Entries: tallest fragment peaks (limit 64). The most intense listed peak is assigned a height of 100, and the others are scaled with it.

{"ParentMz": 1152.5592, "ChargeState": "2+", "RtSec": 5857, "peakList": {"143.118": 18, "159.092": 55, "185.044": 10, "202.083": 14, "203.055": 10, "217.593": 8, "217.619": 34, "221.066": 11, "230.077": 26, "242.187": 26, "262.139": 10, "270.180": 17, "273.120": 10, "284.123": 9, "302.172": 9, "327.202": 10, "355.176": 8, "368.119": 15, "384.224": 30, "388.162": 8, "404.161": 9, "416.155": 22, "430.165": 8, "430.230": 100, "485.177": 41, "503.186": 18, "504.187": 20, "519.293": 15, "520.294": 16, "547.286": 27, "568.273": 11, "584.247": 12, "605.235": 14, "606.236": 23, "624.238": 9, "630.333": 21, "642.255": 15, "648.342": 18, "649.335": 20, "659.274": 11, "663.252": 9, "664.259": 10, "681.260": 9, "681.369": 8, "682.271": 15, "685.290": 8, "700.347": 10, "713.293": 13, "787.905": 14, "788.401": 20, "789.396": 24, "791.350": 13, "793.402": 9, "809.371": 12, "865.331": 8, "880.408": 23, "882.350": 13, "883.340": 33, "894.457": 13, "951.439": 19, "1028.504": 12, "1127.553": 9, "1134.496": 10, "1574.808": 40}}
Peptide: (+57.02)-GDWSVGAPGGVQEITYTVPADK 35%; GD(+57.02)WSVGAPGGVQEITYTVPADK 5%; none of these 60%
Same sequence; the site is what is uncertain.
Neutral mass: 2303.104 Da
Ions assigned for the first candidate: 159.092: Imm-W, 202.083: a2, 230.077: b2, 262.139: y2, 284.123: internal PAD, 388.162: a3, 416.155: b3, 430.230: y4, 485.177: b4-H2O, 503.186: b4, 568.273: internal PGGVQE, 584.247: b5-H2O, 659.274: b6, 787.905: y15++, 788.401: y15++ isotope, 793.402: y7, 894.457: y8, 1574.808: y15

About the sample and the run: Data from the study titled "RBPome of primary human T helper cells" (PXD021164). The specimen is from Homo sapiens. Sample conditions: material: CD4+ T helper cells (TH0 culture); treatment: UV crosslinking; extract: oligo-dT RNA interactome capture eluate, RNase treated. Digestion of the proteins employed trypsin. Peptides were fragmented with HCD and the spectra were recorded on Q Exactive HF.